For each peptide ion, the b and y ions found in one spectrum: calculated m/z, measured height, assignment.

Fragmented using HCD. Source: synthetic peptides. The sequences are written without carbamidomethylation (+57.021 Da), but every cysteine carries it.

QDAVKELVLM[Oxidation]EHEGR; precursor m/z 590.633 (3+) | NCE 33
175.119 242 y1
181.095 68 y3^2+
232.140 477 y2
244.093 327 b2
249.625 284 y4^2+
314.146 162 y5^2+
315.130 391 b3
361.183 430 y3
387.664 272 y6^2+
414.198 99 b4
442.248 47 b8^2+
444.206 532 y7^2+
493.740 191 y8^2+
498.242 842 y4
550.282 204 y9^2+
614.803 300 y10^2+
627.284 999 y5
671.336 88 b6
678.851 746 y11^2+
728.385 144 y12^2+
763.903 143 y13^2+
774.320 666 y6
784.420 126 b7
821.417 148 y14^2+
883.488 118 b8
887.404 637 y7
986.472 185 y8
996.572 35 b9
1099.556 86 y9
1228.599 92 y10

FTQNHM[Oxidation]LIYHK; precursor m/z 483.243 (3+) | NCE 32
147.113 640 y1
249.123 390 b2
284.172 947 y2
314.646 35 b5^2+
447.235 849 y3
479.252 294 y7^2+
536.274 362 y8^2+
560.319 376 y4
582.779 253 b9^2+
600.303 278 y9^2+
650.827 999 y10^2+
673.403 417 y5
820.439 295 y6
888.403 56 b7
957.497 181 y7
1071.540 64 y8

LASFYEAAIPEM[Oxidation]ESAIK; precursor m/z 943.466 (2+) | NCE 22
147.113 21 y1
185.128 14 b2
260.197 11 y2
272.160 20 b3
418.266 13 y4
419.229 12 b4
547.309 6 y5
582.292 32 b5
711.335 57 b6
734.355 12 y13^2+
782.372 96 b7
807.890 5 y14^2+
823.387 7 y7
853.409 212 b8
886.924 5 y16^2+
920.439 999 y8
966.493 241 b9
1033.523 240 y9
1104.561 151 y10
1175.598 130 y11
1304.640 104 y12
1467.704 61 y13
1614.772 4 y14
1739.820 5 b16

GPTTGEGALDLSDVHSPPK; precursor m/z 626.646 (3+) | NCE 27
155.081 383 b2
244.166 112 y2
256.129 346 b3
283.158 68 y5^2+
332.692 77 y6^2+
341.218 759 y3
357.177 202 b4
390.206 59 y7^2+
414.198 53 b5
428.250 261 y4
433.722 151 y8^2+
490.264 234 y9^2+
543.241 132 b6
547.777 133 y10^2+
565.309 186 y5
604.320 180 y11^2+
639.838 96 y12^2+
664.378 127 y6
668.349 477 y13^2+
671.299 70 b8
725.844 45 b15^2+
732.870 239 y14^2+
761.381 999 y15^2+
769.360 80 b16^2+
779.405 206 y7
784.384 42 b9
811.905 946 y16^2+
862.429 781 y17^2+
866.437 580 y8
899.411 196 b10
979.521 222 y9
1094.548 424 y10
1207.632 149 y11
1214.554 40 b13
1335.690 63 y13

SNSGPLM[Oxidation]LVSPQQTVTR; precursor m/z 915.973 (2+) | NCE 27
175.119 34 y1
202.082 18 b2
276.167 64 y2
289.114 7 b3
346.136 10 b4
375.235 32 y3
443.188 4 b5
476.283 53 y4
556.273 23 b6
604.341 34 y5
638.340 16 y11^2+
694.882 3 y12^2+
703.308 46 b7
732.400 15 y6
743.408 168 y13^2+
771.919 136 y14^2+
815.435 107 y15^2+
816.392 45 b8
829.453 393 y7
872.457 8 y16^2+
915.460 150 b9
916.485 999 y8
1002.492 37 b10
1015.553 284 y9
1128.637 215 y10
1227.604 3 b12
1275.673 95 y11
1355.662 6 b13
1388.757 13 y12
1456.710 4 b14
1485.809 19 y13
1542.831 8 y14
1555.778 2 b15
1629.863 4 y15
1656.826 3 b16

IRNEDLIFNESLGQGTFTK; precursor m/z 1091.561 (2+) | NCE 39
147.113 256 y1
248.160 402 y2
395.229 185 y3
496.277 67 y4
513.278 170 b4
553.298 191 y5
628.305 999 b5
738.378 230 y7
741.389 280 b6
854.473 454 b7
1001.541 219 b8
1115.584 60 b9
1244.627 162 b10
1331.659 75 b11
1501.765 55 b13

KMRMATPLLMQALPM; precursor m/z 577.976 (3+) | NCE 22
150.058 6 y1
247.111 811 y2
360.188 13 b6^2+
360.195 13 y3
465.257 5 b8^2+
521.799 14 b9^2+
587.319 14 b10^2+
651.348 54 b11^2+
686.867 394 b12^2+
719.369 5 b6
743.409 999 b13^2+
929.506 3 b8
1042.590 5 b9
1173.630 3 b10

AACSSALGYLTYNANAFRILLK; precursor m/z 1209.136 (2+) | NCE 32
143.081 45 b2
260.197 70 y2
303.112 248 b3
373.281 83 y3
390.144 87 b4
477.176 119 b5
548.213 281 b6
642.466 127 y5
661.297 140 b7
718.319 134 b8
789.535 154 y6
860.572 120 y7
878.991 112 y15^2+
881.382 127 b9
935.533 103 y16^2+
974.615 164 y8
994.466 62 b10
1014.568 102 y18^2+
1045.652 164 y9
1058.083 63 y19^2+
1138.099 83 y20^2+
1159.695 380 y10
1322.758 454 y11
1423.806 853 y12
1536.890 680 y13
1699.953 291 y14
1756.974 999 y15
1870.058 255 y16
1941.096 139 y17

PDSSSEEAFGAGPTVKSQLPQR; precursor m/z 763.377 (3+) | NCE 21
213.087 765 b2
300.119 322 b3
387.151 221 b4
400.230 174 y3
428.754 82 y7^2+
474.183 95 b5
478.288 35 y8^2+
513.314 48 y4
577.338 162 y10^2+
603.226 212 b6
605.849 460 y11^2+
641.367 117 y12^2+
641.373 117 y5
669.878 607 y13^2+
728.405 290 y6
732.268 226 b7
743.412 740 y14^2+
778.931 665 y15^2+
803.305 166 b8
843.452 557 y16^2+
856.500 134 y7
907.973 373 y17^2+
944.950 89 b19^2+
950.374 137 b9
951.489 485 y18^2+
995.005 327 y19^2+
1038.521 999 y20^2+
1078.432 82 b11
1096.035 445 y21^2+
1135.454 73 b12